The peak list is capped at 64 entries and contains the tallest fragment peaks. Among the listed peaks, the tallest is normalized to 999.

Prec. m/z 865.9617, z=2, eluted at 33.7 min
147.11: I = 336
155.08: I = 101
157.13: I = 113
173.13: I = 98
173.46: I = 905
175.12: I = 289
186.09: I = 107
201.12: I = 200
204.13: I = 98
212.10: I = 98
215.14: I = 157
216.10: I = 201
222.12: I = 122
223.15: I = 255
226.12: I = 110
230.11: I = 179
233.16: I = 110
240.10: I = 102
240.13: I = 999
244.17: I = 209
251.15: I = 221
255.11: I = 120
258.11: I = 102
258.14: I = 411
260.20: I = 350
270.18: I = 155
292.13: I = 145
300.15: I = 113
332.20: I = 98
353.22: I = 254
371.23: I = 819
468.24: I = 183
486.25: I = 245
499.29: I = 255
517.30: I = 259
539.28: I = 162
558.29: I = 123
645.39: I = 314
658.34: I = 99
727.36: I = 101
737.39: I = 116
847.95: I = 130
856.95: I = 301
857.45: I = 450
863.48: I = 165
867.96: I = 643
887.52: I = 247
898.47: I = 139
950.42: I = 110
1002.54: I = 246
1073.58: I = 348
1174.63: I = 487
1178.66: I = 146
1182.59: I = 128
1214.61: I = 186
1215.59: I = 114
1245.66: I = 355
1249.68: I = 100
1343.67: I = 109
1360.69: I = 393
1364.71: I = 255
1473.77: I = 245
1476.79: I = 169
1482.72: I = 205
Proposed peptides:
1. EKLDATADEIKQEIK [firm, 99%]
Elemental formula: C74H127N19O28; Calculated mass: 1729.9098 Da; Cleavages seen: 11 of 14; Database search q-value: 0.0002
Peak assignments:
mz,ion
147.11,y1
230.11,internal QE-28
240.10,internal QE-18
240.13,b2-18
258.11,internal QE
258.14,b2
260.20,y2
300.15,internal LDA
353.22,b3-18
371.23,b3
468.24,b4-18
486.25,b4
499.29,y4-18
517.30,y4
539.28,b5-18
645.39,y5
658.34,b6
727.36,b13-18^2
737.39,y13^2
856.95,parent-18^2
857.45,parent-17^2
887.52,y7
1002.54,y8
1073.58,y9
1174.63,y10
1245.66,y11
1343.67,y12-17
1360.69,y12
1473.77,y13

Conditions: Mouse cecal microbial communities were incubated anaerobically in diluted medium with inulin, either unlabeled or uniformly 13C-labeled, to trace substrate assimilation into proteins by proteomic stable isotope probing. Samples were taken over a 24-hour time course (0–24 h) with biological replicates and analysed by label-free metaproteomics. Protease for the digest: trypsin. Instrument: Orbitrap Fusion (fragmentation by HCD).